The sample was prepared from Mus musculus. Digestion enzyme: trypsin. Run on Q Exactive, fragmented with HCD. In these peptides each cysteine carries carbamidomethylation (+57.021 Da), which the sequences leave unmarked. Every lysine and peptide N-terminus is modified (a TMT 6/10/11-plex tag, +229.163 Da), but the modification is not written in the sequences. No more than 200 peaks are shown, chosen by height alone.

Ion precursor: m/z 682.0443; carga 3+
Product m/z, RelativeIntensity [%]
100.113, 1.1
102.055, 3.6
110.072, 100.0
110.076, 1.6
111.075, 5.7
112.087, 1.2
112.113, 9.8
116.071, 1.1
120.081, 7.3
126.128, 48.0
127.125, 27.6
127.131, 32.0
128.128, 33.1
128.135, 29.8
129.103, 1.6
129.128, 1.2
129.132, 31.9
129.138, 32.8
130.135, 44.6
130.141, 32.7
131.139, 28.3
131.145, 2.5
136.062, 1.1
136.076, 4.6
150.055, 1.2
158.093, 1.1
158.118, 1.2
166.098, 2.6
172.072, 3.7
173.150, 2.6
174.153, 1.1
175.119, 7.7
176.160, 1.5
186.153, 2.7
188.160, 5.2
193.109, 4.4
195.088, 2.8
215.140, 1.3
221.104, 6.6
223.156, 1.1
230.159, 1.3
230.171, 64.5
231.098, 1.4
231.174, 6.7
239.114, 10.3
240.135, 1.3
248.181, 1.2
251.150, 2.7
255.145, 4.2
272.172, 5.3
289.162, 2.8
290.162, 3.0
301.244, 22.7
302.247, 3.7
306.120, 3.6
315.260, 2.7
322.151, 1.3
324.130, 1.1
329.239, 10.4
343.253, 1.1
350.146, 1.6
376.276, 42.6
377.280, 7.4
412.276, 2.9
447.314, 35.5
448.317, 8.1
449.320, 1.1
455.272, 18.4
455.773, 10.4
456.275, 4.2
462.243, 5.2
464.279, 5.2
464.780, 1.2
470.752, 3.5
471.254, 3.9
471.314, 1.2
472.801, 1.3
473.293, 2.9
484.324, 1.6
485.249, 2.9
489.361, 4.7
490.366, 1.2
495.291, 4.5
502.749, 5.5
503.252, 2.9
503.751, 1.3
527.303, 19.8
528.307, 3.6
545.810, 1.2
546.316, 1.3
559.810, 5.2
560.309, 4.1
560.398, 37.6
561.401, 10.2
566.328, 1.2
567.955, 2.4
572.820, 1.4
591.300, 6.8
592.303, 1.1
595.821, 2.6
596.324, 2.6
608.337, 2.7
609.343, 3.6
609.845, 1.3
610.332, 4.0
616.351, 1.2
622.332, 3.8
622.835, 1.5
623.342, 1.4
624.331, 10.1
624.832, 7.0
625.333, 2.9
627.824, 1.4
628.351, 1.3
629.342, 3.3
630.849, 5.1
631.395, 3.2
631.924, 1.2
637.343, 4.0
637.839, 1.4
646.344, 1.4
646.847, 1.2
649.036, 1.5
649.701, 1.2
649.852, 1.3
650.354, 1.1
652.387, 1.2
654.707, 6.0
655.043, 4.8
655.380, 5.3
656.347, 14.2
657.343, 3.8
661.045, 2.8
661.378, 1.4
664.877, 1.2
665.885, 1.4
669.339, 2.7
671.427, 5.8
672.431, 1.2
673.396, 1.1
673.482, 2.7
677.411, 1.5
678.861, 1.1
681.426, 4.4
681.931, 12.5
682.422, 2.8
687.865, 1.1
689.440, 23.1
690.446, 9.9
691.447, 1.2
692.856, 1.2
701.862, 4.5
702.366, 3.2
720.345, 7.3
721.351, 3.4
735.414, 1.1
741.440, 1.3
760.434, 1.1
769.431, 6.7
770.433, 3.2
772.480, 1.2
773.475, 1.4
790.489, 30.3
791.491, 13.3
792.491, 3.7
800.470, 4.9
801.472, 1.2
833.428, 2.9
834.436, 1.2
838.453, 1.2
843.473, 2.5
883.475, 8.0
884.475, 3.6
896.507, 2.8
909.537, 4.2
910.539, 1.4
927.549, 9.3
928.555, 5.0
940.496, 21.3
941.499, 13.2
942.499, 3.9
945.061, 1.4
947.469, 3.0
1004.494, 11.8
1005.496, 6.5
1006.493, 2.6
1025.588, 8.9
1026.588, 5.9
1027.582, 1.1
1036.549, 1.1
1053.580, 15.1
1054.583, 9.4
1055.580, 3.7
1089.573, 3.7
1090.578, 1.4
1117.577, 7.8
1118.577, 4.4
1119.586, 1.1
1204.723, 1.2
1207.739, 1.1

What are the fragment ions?
376.276 y1 +K | 447.314 y2 +A | 560.398 y3 +L | 689.440 y4 +E | 790.489 y5 +T | 927.549 y6 +H | 464.279 y6++ | 329.239 b1 +V | 591.300 b3 +M[Oxidation]D | 720.345 b4 +E | 833.428 b5 +L | 947.469 b6 +N | 1004.494 b7 +G | 1117.577 b8 +L | 627.824 b9++ +H | 671.427 y4-H2O | 772.480 y5-H2O | 909.537 y6-H2O | 455.272 y6-H2O++ | 412.276 b2-CH4SO | 527.303 b3-CH4SO | 656.347 b4-CH4SO | 769.431 b5-CH4SO | 883.475 b6-CH4SO | 940.496 b7-CH4SO | 1053.580 b8-CH4SO | 669.339 b10-H2O++ | 301.244 a1 | 172.072 int(NG) | 221.104 int(HT-H2O) | 223.156 int(LH-CO) | 231.098 int(TE) | 239.114 int(HT) | 251.150 int(LH) | 102.055 imm. E | 110.072 imm. H | 230.171 cleaved tag | 126.128 reporter ion | 127.125 reporter ion | 127.131 reporter ion | 128.128 reporter ion | 128.135 reporter ion | 129.128 reporter ion | 129.132 reporter ion | 129.138 reporter ion | 130.135 reporter ion | 130.141 reporter ion | 131.139 reporter ion | 131.145 reporter ion | 111.075 imm. H 13C | 231.174 cleaved tag 13C | 302.247 a1 13C | 377.280 y1 13C | 448.317 y2 13C | 449.320 y2 13C2 | 455.773 y6-H2O++ 13C | 456.275 y6-H2O++ 13C2 | 464.780 y6++ 13C | 528.307 b3-CH4SO 13C | 561.401 y3 13C | 592.303 b3 13C | 672.431 y4-H2O 13C | 690.446 y4 13C | 691.447 y4 13C2 | 721.351 b4 13C | 770.433 b5-CH4SO 13C | 791.491 y5 13C | 792.491 y5 13C2 | 834.436 b5 13C | 884.475 b6-CH4SO 13C | 910.539 y6-H2O 13C | 928.555 y6 13C | 941.499 b7-CH4SO 13C | 942.499 b7-CH4SO 13C2 | 1005.496 b7 13C | 1006.493 b7 13C2 | 1054.583 b8-CH4SO 13C | 1055.580 b8-CH4SO 13C2 | 1118.577 b8 13C | 1119.586 b8 13C2

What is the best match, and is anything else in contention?
VM[Oxidation]DELNGLHTELAK
Match confidence: 0.99

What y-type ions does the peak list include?
y1, y2, y3, y4, y5 and y6.

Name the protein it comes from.
DCC-interacting protein 13-beta (Appl2, Q8K3G9), residues 92 to 105.

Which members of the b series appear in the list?
b1, b3, b4, b5, b6, b7, b8 and b9.

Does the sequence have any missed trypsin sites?
None.